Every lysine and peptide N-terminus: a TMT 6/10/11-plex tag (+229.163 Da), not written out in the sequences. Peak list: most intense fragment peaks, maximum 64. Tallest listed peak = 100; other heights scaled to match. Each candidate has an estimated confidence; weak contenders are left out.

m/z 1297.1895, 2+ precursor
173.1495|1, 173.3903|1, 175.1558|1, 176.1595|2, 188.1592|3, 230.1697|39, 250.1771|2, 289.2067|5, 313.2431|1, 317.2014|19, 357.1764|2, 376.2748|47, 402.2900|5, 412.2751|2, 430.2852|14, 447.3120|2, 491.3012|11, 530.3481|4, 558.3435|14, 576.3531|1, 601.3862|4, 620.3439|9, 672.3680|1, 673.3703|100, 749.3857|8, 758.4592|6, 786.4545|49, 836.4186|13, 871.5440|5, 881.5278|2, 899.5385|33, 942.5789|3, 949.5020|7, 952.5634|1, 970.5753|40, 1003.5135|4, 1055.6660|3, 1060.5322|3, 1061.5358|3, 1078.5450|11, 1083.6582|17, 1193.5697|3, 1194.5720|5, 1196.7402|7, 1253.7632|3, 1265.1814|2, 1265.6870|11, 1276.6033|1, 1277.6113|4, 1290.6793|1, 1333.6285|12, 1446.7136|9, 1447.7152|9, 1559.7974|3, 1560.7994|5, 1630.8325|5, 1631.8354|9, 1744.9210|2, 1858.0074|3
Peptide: SLQDIIAILGM(ox)DELSEEDK (confidence 0.99)
PTMs: oxidation on M11; Molecular formula: C106[13C]8H191N23[15N]2O40S; Theoretical neutral mass: 2592.3610 Da; Error: +1.3 ppm; Share of listed intensity explained: 91%; Bonds covered: 18 of 18; Neutral mass: 2592.364 Da; Order not fixed by the main ion series: none
Annotation:
173.1495|1 none, 173.3903|1 none, 175.1558|1 none, 176.1595|2 none, 188.1592|3 none, 230.1697|39 intact tag, 250.1771|2 none, 289.2067|5 a1+, 313.2431|1 none, 317.2014|19 b1+, 357.1764|2 LQD internal, 376.2748|47 y1+, 402.2900|5 a2+, 412.2751|2 b2-H2O+, 430.2852|14 b2+, 447.3120|2 none, 491.3012|11 y2+, 530.3481|4 a3+, 558.3435|14 b3+, 576.3531|1 none, 601.3862|4 none, 620.3439|9 y3+, 672.3680|1 none, 673.3703|100 b4+, 749.3857|8 y4+, 758.4592|6 a5+, 786.4545|49 b5+, 836.4186|13 y5+, 871.5440|5 a6+, 881.5278|2 b6-H2O+, 899.5385|33 b6+, 942.5789|3 a7+, 949.5020|7 y6+, 952.5634|1 b7-H2O+, 970.5753|40 b7+, 1003.5135|4 none, 1055.6660|3 a8+, 1060.5322|3 y7-H2O+, 1061.5358|3 y7-H2O+ isotope, 1078.5450|11 y7+, 1083.6582|17 b8+, 1193.5697|3 y8+, 1194.5720|5 none, 1196.7402|7 b9+, 1253.7632|3 b10+, 1265.1814|2 prec-CH4SO++, 1265.6870|11 none, 1276.6033|1 y9-CH4SO+, 1277.6113|4 none, 1290.6793|1 none, 1333.6285|12 y10-CH4SO+, 1446.7136|9 y11-CH4SO+, 1447.7152|9 y11-CH4SO+ isotope, 1559.7974|3 y12-CH4SO+, 1560.7994|5 y12-CH4SO+ isotope, 1630.8325|5 y13-CH4SO+, 1631.8354|9 y13-CH4SO+ isotope, 1744.9210|2 none, 1858.0074|3 none

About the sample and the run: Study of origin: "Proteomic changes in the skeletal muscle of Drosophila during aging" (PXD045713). Origin (species): Drosophila melanogaster. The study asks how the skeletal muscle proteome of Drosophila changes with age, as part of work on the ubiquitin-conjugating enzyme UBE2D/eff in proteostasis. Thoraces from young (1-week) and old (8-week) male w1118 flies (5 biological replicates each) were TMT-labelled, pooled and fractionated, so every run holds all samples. The sample: run type: fraction series; strain: w1118; material: thorax (skeletal muscle), male; mixed conditions: age 1 week and 8 weeks; fraction: 6. Peptides were generated by digestion with trypsin. Spectra from Orbitrap Fusion, fragmentation method HCD.